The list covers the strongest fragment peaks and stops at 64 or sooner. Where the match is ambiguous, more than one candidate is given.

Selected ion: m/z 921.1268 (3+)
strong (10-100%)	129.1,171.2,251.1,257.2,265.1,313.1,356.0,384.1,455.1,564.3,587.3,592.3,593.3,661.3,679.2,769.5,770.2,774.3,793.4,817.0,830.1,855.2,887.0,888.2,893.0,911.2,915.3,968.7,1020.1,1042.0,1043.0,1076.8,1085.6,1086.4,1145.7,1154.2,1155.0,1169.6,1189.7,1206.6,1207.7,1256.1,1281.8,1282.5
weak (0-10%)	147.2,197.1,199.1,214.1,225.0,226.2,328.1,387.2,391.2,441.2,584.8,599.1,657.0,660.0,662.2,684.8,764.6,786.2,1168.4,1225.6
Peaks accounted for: [(265.1, "y4++"), (387.2, "y6++ +ED"), (593.3, "y10++"), (830.1, "y15++"), (887.0, "y16++ +N"), (968.7, "y17++ +Y"), (1042.0, "y18++ +F"), (1085.6, "y19++ +S"), (1154.2, "y20++ +H"), (1189.7, "y21++ +A"), (1225.6, "y22++ +A"), (1282.5, "y23++ +N"), (855.2, "y23+++"), (199.1, "b2 +VV"), (313.1, "b3 +N"), (384.1, "b4 +A"), (455.1, "b5 +A"), (592.3, "b6 +H"), (679.2, "b7 +S"), (661.3, "b7-H2O"), (171.2, "a2"), (888.2, "y7 or y24+++"), (915.3, "precursor-H2O+++"), (662.2, "b7-H2O 13C")]
Candidate peptides:
1. VVNAAHSFYNGTTTLPISDEDRTPR [99%]
Elemental formula: C119H185N35O41; Explained intensity: 53%; Bond coverage: 12 of 24; Stretches of unproven order: G11-L15, P16-D19, E20-D21, R22-R25

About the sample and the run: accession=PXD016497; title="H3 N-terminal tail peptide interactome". The biological material was derived from Xenopus laevis. Digestion was done with trypsin. Instrument and fragmentation method: Orbitrap Fusion, HCD. MS2 resolution: low (0.5 m/z tolerance).